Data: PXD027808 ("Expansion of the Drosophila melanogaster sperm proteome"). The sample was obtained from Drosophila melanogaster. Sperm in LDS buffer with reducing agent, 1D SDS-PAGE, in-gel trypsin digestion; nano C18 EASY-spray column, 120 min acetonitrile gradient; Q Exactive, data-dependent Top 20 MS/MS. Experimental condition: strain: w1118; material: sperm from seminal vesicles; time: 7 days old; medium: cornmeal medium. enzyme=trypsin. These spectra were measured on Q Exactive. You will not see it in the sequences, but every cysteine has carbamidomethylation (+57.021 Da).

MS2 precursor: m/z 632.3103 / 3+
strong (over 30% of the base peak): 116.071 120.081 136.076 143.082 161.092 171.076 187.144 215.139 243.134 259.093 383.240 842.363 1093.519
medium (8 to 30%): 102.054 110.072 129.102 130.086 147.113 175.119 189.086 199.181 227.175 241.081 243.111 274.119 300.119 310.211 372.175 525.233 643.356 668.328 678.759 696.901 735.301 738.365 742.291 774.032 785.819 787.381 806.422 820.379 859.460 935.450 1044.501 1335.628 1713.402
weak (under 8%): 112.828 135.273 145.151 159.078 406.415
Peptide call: STEELLESAEYM[Oxidation]IHVK, probability 0.99
Modified residues: oxidation on M12 | Chemical formula: C82H131N19O30S | Cleavages seen: 8 of 15 | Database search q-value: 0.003 | Source protein: Dynein heavy chain at 62B (Dhc62B, Q7KVA7) | Residues whose order the peaks leave open: S1-T2, E3-L5, L6-E7, S8-A9, M12-I13, H14-V15
Peak annotations:
161.092 → a2
1093.519 → y9
136.076 → immonium Y
171.076 → b2-H2O
383.240 → y3
189.086 → b2
372.175 → internal EEL
129.102 → y1-H2O
147.113 → y1
102.054 → immonium E
300.119 → b3-H2O
806.422 → y6
110.072 → immonium H
935.450 → y7
668.328 → y11^2
643.356 → y5
130.086 → y1-NH3